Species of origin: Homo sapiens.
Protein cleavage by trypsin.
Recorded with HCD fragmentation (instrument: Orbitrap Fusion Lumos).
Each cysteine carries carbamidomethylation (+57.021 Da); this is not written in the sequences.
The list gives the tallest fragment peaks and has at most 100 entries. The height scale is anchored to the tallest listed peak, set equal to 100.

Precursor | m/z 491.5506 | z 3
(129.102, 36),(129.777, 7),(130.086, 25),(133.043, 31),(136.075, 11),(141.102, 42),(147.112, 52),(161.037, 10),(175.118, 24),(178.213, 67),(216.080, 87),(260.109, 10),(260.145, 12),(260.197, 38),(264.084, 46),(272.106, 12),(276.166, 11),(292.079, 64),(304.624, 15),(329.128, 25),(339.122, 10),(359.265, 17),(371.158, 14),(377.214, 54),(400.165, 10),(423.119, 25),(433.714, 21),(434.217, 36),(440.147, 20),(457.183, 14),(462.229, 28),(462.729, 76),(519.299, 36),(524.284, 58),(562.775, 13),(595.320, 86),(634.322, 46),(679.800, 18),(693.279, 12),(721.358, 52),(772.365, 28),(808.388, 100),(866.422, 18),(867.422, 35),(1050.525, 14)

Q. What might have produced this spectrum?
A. CMMK[GG]SSDCVIK (prob. 99%)

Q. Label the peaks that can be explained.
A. 147.112 (y1 +K) | 260.197 (y2 +I) | 359.265 (y3 +V) | 519.299 (y4 +C) | 634.322 (y5 +D) | 721.358 (y6 +S) | 808.388 (y7 +S) | 1050.525 (y8 +K[GG]) | 292.079 (b2 +CM) | 423.119 (b3 +M) | 129.102 (y1-H2O) | 130.086 (y1-NH3) | 133.043 (a1) | 264.084 (a2)

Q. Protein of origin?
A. Zinc finger protein 330 (ZNF330, Q9Y3S2), residues 75 to 85.